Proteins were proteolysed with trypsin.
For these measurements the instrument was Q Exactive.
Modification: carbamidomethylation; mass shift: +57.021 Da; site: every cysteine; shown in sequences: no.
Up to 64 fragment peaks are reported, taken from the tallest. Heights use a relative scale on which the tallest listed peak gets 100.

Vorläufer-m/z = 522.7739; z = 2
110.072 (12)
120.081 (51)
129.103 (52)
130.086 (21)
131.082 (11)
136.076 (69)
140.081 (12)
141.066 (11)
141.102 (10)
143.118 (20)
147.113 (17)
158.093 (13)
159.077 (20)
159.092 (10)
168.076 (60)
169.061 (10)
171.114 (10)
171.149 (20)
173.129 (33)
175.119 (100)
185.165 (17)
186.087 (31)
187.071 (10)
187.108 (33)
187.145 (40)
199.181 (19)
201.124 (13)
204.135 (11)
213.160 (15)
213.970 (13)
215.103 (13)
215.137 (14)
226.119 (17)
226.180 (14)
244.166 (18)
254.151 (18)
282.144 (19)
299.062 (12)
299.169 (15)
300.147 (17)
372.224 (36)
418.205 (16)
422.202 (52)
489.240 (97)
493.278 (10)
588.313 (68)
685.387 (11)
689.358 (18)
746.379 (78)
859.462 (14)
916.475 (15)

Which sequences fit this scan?
QGLGTVAQDR
Est. probability: 99%

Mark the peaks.
175.12 y1+ +R | 418.21 y3+ +QD | 489.24 y4+ +A | 588.31 y5+ +V | 689.36 y6+ +T | 746.38 y7+ +G | 859.46 y8+ +L | 916.48 y9+ +G | 186.09 b2+ +QG | 299.17 b3+ +L | 168.08 b2-H2O+ | 169.06 b2-NH3+ | 282.14 b3-NH3+ | 158.09 a2+ | 131.08 int GT-CO | 141.07 int GT-H2O | 143.12 int GL-CO | 159.08 int GT | 171.11 int GL | 173.13 int TV-CO | 201.12 int TV

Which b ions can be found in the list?
b2 and b3.

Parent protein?
Plasma membrane major intrinsic protein (PIP1, Q1PCE6), residues 19 to 28.